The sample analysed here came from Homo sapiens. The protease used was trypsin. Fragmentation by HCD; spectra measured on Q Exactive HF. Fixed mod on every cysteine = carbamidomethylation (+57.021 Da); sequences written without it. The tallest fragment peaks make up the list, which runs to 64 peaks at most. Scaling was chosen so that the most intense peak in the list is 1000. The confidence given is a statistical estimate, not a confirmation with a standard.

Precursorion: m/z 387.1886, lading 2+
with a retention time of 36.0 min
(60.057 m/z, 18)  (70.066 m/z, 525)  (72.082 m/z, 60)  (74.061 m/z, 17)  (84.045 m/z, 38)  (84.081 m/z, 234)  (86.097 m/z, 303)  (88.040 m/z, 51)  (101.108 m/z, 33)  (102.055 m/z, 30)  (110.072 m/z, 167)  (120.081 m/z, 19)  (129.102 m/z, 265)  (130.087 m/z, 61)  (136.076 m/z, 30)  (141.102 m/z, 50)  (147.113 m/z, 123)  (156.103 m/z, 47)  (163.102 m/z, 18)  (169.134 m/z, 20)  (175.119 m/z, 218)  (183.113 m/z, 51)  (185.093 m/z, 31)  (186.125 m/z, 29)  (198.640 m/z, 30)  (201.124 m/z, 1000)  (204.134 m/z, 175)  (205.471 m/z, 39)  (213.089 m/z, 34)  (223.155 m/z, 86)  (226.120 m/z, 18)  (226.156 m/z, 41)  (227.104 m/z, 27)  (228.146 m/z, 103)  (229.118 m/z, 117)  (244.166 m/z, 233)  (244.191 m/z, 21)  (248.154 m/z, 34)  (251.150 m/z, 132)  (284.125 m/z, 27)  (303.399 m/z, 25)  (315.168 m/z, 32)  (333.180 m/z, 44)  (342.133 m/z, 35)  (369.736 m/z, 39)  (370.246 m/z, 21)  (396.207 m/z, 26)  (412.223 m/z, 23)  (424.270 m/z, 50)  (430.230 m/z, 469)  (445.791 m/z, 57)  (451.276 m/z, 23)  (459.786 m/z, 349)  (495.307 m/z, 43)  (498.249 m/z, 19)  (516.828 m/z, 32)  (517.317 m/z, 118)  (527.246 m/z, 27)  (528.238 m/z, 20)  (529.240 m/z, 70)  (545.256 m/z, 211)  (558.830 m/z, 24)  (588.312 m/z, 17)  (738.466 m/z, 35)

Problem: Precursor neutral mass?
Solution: 772.363 Da, i.e. (m/z − 1.00728) × 2.

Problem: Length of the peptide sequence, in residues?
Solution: 7 residues long.

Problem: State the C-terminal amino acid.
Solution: Lysine, written K.

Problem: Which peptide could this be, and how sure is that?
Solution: DIDPEGK (confident, 99%)

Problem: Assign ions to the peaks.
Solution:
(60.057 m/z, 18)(none)  (70.066 m/z, 525)(P immonium)  (72.082 m/z, 60)(none)  (74.061 m/z, 17)(none)  (84.045 m/z, 38)(E-H2O immonium)  (84.081 m/z, 234)(K-NH3 immonium)  (86.097 m/z, 303)(L/I immonium)  (88.040 m/z, 51)(a1)  (101.108 m/z, 33)(K immonium)  (102.055 m/z, 30)(E immonium)  (110.072 m/z, 167)(none)  (120.081 m/z, 19)(none)  (129.102 m/z, 265)(y1-H2O)  (130.087 m/z, 61)(y1-NH3)  (136.076 m/z, 30)(none)  (141.102 m/z, 50)(none)  (147.113 m/z, 123)(y1)  (156.103 m/z, 47)(none)  (163.102 m/z, 18)(none)  (169.134 m/z, 20)(none)  (175.119 m/z, 218)(none)  (183.113 m/z, 51)(none)  (185.093 m/z, 31)(int(DP-CO))  (186.125 m/z, 29)(y2-H2O)  (198.640 m/z, 30)(none)  (201.124 m/z, 1000)(a2)  (204.134 m/z, 175)(y2)  (205.471 m/z, 39)(none)  (213.089 m/z, 34)(int(DP))  (223.155 m/z, 86)(none)  (226.120 m/z, 18)(none)  (226.156 m/z, 41)(none)  (227.104 m/z, 27)(int(PE))  (228.146 m/z, 103)(none)  (229.118 m/z, 117)(b2)  (244.166 m/z, 233)(none)  (244.191 m/z, 21)(none)  (248.154 m/z, 34)(none)  (251.150 m/z, 132)(none)  (284.125 m/z, 27)(int(PEG))  (303.399 m/z, 25)(none)  (315.168 m/z, 32)(y3-H2O)  (333.180 m/z, 44)(y3)  (342.133 m/z, 35)(int(DPE))  (369.736 m/z, 39)(none)  (370.246 m/z, 21)(none)  (396.207 m/z, 26)(none)  (412.223 m/z, 23)(y4-H2O)  (424.270 m/z, 50)(none)  (430.230 m/z, 469)(y4)  (445.791 m/z, 57)(none)  (451.276 m/z, 23)(none)  (459.786 m/z, 349)(none)  (495.307 m/z, 43)(none)  (498.249 m/z, 19)(none)  (516.828 m/z, 32)(none)  (517.317 m/z, 118)(none)  (527.246 m/z, 27)(y5-H2O)  (528.238 m/z, 20)(none)  (529.240 m/z, 70)(none)  (545.256 m/z, 211)(y5)  (558.830 m/z, 24)(none)  (588.312 m/z, 17)(none)  (738.466 m/z, 35)(none)